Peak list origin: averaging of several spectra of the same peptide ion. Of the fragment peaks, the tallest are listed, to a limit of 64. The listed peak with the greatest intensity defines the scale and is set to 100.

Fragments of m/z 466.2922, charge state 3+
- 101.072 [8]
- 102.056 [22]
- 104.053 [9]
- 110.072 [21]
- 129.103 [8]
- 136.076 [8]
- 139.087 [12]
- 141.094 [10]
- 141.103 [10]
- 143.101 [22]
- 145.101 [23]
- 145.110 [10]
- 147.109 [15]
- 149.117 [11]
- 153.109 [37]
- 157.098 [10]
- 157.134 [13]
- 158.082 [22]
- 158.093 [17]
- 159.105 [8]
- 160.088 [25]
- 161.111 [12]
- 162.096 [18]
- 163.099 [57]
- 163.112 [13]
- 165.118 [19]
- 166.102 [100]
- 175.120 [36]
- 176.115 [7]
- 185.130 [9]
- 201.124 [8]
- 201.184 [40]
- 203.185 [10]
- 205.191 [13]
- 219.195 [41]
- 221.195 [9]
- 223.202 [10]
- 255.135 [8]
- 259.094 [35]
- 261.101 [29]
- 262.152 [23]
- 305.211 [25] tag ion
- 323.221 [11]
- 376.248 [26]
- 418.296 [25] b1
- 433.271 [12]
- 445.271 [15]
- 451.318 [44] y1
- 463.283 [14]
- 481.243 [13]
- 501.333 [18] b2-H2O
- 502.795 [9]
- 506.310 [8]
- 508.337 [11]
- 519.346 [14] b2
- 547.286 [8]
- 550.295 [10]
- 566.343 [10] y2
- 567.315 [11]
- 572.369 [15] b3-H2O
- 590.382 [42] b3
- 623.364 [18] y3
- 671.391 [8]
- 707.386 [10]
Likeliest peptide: (+304.21)-ITALAGDK(+304.21)
Match confidence: 99%
Theoretical neutral mass: 1395.8547 Da; Share of listed intensity explained: 18%; From protein: L-serine dehydratase 2 (sdaB, P30744); Taxon: Escherichia coli; Order taken from the database: L4-A5

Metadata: Organism of origin: Escherichia coli. Fragmentation by HCD.